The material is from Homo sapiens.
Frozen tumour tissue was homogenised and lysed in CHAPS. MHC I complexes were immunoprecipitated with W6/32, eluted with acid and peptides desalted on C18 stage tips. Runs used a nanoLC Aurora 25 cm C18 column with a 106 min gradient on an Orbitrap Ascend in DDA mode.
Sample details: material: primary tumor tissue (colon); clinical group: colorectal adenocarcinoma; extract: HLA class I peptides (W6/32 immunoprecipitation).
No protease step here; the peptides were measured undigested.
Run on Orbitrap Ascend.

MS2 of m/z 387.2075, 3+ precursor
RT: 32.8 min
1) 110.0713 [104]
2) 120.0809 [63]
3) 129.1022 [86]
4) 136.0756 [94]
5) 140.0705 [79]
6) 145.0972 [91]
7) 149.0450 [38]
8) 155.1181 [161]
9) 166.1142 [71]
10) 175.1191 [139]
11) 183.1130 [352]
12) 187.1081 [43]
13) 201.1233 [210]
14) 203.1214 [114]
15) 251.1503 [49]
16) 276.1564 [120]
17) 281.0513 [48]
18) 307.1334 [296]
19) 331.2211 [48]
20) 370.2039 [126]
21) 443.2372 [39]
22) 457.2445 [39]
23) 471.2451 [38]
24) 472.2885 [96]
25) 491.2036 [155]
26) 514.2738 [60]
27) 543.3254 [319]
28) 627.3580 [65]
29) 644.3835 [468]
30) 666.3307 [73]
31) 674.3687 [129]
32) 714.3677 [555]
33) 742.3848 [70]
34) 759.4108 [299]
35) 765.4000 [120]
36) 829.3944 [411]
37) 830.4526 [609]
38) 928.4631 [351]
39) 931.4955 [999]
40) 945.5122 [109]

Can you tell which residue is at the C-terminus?
Arginine, R.

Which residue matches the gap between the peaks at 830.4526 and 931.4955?
The gap amounts to 101.0429; the matching residue is threonine (T) at residue mass 101.0477.

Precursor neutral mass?
1158.601 Da, the result of (m/z minus 1.00728) times 3.

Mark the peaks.
y1+: 175.1191
y2+: 331.2211
y2++: 166.1142
y5+: 644.3835
y6+: 759.4108
y7+: 830.4526
y8+: 931.4955
b8+: 829.3944
y3-NH3+: 443.2372
y4-NH3+: 514.2738
y5-NH3+: 627.3580
y6-NH3+: 742.3848
y8-H2O++: 457.2445
a2+: 201.1233

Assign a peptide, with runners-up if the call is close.
  EVTADLAERR (99%)

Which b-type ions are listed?
b8.